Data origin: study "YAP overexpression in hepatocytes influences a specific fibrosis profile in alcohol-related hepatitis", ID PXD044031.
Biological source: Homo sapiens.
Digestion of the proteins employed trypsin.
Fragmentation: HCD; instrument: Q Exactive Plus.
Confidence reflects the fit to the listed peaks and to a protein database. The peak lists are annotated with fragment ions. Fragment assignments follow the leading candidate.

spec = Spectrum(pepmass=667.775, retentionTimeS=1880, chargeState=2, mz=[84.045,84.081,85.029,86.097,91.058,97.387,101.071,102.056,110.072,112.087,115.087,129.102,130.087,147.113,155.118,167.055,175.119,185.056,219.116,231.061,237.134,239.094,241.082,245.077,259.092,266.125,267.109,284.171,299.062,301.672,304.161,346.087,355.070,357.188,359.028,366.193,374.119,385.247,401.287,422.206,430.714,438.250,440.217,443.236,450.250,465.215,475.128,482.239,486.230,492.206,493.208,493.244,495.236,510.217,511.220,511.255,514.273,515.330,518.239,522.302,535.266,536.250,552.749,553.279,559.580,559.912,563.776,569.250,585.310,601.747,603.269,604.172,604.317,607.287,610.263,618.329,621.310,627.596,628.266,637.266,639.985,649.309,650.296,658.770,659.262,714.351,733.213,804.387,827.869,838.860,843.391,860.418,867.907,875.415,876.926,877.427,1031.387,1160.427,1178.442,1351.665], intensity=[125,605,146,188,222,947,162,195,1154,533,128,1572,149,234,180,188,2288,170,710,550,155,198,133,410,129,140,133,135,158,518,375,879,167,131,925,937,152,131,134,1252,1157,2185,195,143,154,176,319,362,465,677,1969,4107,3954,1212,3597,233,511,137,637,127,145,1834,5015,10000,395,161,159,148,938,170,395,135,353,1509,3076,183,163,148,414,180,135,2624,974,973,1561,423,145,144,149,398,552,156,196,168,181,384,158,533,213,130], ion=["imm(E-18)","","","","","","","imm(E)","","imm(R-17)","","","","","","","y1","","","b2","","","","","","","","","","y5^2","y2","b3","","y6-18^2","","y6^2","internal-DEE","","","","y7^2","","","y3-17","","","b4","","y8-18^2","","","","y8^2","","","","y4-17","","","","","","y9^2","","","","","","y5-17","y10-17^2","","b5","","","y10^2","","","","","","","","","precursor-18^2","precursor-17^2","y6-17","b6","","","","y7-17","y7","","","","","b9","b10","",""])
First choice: DDDEEEAARER
Estimated confidence: 99%
Mods: none
Chemical formula: C50H79N17O26
Bonds covered: 8 of 10
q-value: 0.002
Protein: Caldesmon (CALD1, Q05682)
Neutral mass: 1333.535 Da
Peptide ends: one end was not made by the enzyme
Order taken from the database: A7-R9